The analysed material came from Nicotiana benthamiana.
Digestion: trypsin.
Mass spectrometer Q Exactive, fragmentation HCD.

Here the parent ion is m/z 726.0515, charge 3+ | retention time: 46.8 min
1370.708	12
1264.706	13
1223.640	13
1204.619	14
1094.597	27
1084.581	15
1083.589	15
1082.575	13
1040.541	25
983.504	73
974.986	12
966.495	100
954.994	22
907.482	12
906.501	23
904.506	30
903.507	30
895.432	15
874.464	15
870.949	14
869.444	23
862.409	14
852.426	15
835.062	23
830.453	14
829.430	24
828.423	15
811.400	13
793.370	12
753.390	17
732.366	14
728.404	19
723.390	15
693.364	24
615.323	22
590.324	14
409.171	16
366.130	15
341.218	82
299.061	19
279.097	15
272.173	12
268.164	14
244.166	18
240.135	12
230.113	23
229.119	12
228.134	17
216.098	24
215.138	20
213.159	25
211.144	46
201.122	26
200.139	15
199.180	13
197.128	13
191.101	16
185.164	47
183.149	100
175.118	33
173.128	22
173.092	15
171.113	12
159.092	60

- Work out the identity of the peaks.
  175.12 = y1; 183.15 = a2; 211.14 = b2; 268.16 = b3; 852.43 = y7-17; 869.44 = y7; 870.95 = y14^2; 954.99 = y16^2; 966.50 = y8; 974.99 = y17-17^2; 983.50 = y17^2; 1094.60 = y9; 1223.64 = y10; 1370.71 = y11

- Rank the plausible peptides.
  PIGPAQELFEKPFFESIAR
Assignment confidence: 0.99
Not ruled out: n/a

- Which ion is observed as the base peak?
  m/z: 966.495 | Ion: y8 | Description: the last 8 residues (PFFESIAR), charge 1+